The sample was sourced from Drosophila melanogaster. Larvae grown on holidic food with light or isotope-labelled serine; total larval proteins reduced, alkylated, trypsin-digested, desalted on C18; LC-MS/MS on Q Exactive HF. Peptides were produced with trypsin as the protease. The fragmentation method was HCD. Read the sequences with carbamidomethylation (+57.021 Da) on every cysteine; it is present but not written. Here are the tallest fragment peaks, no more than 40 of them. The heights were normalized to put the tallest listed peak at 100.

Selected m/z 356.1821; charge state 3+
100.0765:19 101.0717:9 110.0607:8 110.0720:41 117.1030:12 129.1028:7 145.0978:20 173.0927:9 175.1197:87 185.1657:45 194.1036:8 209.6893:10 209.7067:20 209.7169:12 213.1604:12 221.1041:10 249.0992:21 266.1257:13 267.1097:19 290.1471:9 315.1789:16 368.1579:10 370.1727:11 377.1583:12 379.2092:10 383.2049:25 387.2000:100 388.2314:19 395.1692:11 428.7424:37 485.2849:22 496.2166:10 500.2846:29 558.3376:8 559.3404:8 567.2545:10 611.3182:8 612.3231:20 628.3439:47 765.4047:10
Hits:
1. ATEHQIPDR, 0.99
Chemical formula: C44H71N15O16
Precursor mass error: +3.9 ppm
Bond coverage: 7 of 8
Protein: Glutamate dehydrogenase, mitochondrial (Gdh, P54385)
Protein's organism: Drosophila melanogaster
Precursor neutral mass: 1065.524 Da
Residues the ladder does not order: A1-T2
Fragment annotation: {"101.0717": "Imm-Q", "110.0720": "Imm-H", "145.0978": "a2", "173.0927": "b2", "175.1197": "y1", "194.1036": "y3 2+", "249.0992": "int EH-H2O", "266.1257": "int HQ", "267.1097": "int EH", "290.1471": "y2", "368.1579": "int TEH", "370.1727": "y3-NH3", "377.1583": "int EHQ-H2O", "379.2092": "int HQI", "383.2049": "y6 2+", "387.2000": "y3", "395.1692": "int EHQ", "496.2166": "int TEHQ", "500.2846": "y4", "567.2545": "b5", "611.3182": "y5-NH3", "628.3439": "y5", "765.4047": "y6"}